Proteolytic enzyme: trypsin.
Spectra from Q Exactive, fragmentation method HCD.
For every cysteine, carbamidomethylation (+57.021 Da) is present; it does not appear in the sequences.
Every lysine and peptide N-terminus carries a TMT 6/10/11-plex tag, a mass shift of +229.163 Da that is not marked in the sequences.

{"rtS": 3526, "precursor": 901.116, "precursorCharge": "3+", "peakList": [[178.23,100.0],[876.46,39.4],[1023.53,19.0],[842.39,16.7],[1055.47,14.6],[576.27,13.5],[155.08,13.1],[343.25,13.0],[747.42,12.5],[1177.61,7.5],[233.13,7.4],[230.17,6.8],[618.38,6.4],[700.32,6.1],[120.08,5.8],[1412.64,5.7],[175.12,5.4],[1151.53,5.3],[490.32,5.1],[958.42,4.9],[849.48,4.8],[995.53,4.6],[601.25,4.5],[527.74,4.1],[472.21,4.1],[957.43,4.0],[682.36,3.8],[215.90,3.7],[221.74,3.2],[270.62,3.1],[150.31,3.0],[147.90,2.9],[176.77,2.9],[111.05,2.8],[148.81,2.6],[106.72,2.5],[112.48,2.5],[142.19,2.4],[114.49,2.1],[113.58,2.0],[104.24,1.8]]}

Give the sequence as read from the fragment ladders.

The neutral mass is 2700.326 Da for the 3+ precursor at m/z 901.116.

y ions read from the C-terminal end; the starting point is water plus a proton (19.018):
y1 175.12: +156.10 = R
y3 472.21: +297.09 = a gap that could be C(+57.02) + H
y4 601.25: +129.04 = E
y5 700.32: +99.07 = V
y7 842.39: +142.07 = possibly A + A
y8 957.43: +115.04 = D
y10 1151.53: +194.10 = a gap that could be G + H, or P + P
The gap from the last y ion to the whole peptide (MH+) is 1549.80, which corresponds to an unassigned stretch

Reading from the N-terminal end, the b series starts at a proton (1.007):
b1 343.25: +342.24 = L/I with the terminal +229.16
b2 490.32: +147.07 = F
b3 618.38: +128.06 = Q
b4 747.42: +129.04 = E
b5 876.46: +129.04 = E
b6 1023.53: +147.07 = F
b8 1177.61: +154.08 = a gap that could be G + P

The complement of y 1151.53 lies 373.20 from b 1177.61: an unassigned stretch

Combined: LFQEEF(154.08 Da)(373.20 Da)(194.10 Da)D(142.07 Da)VE(297.09 Da)R. These steps give only the mass of each gap. Mass does not tell L from I, so L stands for either.

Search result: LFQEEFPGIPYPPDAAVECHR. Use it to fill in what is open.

- PG: calculated 154.074, observed 154.08
- IPY: calculated 373.200, observed 373.20
- PP: calculated 194.106, observed 194.10
- AA: calculated 142.074, observed 142.07
- C(+57.02)H: calculated 297.090, observed 297.09
Calculated mass 2700.321 Da; observed 2700.326 Da.

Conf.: 99%
Peak labels: 120.08 is imm F | 155.08 is PG internal | 175.12 is y1+ | 230.17 is cleaved tag | 343.25 is b1+ | 472.21 is y3+ | 490.32 is b2+ | 527.74 is y9++ | 576.27 is y10++ | 601.25 is y4+ | 618.38 is b3+ | 700.32 is y5+ | 747.42 is b4+ | 842.39 is y7+ | 876.46 is b5+ | 957.43 is y8+ | 995.53 is a6+ | 1023.53 is b6+ | 1151.53 is y10+ | 1177.61 is b8+